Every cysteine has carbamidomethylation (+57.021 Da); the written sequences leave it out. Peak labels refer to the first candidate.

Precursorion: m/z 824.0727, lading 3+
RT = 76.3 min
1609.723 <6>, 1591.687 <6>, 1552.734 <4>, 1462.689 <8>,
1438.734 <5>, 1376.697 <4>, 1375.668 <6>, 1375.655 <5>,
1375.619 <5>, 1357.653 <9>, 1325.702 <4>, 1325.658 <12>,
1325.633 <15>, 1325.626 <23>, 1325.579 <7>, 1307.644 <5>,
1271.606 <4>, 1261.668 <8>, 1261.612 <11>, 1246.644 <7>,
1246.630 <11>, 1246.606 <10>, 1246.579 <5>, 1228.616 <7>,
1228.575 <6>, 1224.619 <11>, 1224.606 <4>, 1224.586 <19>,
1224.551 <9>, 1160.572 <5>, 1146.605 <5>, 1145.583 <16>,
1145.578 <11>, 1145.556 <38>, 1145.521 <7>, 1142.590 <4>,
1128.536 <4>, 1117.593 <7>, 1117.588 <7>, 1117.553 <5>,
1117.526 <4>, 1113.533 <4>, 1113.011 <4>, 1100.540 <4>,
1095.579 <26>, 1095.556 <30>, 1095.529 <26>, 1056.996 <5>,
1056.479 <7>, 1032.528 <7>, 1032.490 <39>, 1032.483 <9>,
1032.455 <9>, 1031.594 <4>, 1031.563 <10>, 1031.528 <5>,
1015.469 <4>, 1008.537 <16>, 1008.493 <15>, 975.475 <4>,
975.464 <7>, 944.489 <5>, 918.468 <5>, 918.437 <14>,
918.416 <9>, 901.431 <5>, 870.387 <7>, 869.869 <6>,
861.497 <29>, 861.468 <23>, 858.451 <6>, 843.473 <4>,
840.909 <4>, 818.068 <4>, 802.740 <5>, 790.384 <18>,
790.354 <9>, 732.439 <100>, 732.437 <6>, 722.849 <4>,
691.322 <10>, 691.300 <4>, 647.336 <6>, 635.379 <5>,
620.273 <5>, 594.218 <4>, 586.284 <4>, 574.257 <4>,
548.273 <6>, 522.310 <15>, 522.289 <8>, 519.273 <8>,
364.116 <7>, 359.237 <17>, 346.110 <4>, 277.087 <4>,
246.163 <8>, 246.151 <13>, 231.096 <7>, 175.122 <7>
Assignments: 175.122 (y1+ +R) | 359.237 (y3+ +IA) | 522.310 (y4+ +Y) | 635.379 (y5+ +L) | 732.439 (y6+ +P) | 861.497 (y7+ +E) | 1008.537 (y8+ +M[Oxidation]) | 1095.556 (y9+ +S) | 548.273 (y9++) | 1224.586 (y10+ +E) | 1325.633 (y11+ +T) | 1438.734 (y12+ +I) | 840.909 (y15++ +QGG) | 620.273 (b6+) | 691.322 (b7+ +A) | 790.384 (b8+ +V) | 918.437 (b9+ +Q) | 975.464 (b10+ +G) | 1032.483 (b11+ +G) | 1145.578 (b12+ +I) | 1246.606 (b13+ +T) | 1375.655 (b14+ +E) | 1462.689 (b15+ +S) | 1609.723 (b16+ +M[Oxidation]) | 918.416 (b18++ +EP) | 1056.479 (b20++ +LY) | 1113.011 (b21++ +I) | 843.473 (y7-H2O+) | 1307.644 (y11-H2O+) | 901.431 (b9-NH3+) | 1015.469 (b11-NH3+) | 1128.536 (b12-NH3+) | 1228.616 (b13-H2O+) | 1357.653 (b14-H2O+) | 722.849 (b15-H2O++) | 1591.687 (b16-H2O+) | 802.740 (p-CH4SO+++) | 818.068 (p-H2O+++) | 231.096 (TE internal) | 277.087 (M[Oxidation]E internal) | 364.116 (ESM[Oxidation] internal)
Proposed peptides: {"GDVPHNAVQGGITESM[Oxidation]EPLYIAR": "very strong, 99%"}
Calculated mass: 2469.1958 Da; Mass error: +0.2 ppm; Backbone bonds with an ion: 17 of 22; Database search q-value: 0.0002; Organism: Fasciola hepatica; Order taken from the database: G1-N6

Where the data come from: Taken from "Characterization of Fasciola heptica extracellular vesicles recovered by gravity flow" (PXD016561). The sample was sourced from Fasciola hepatica. The study characterises the protein cargo of extracellular vesicles released in vitro by adult Fasciola hepatica and isolated by a gravity flow dialysis method, comparing it with vesicles from differential centrifugation, and tests their immunomodulatory effects on murine dendritic cells. The deposited data are a shotgun proteomics identification of the gravity-flow vesicles. Digestion was done with trypsin.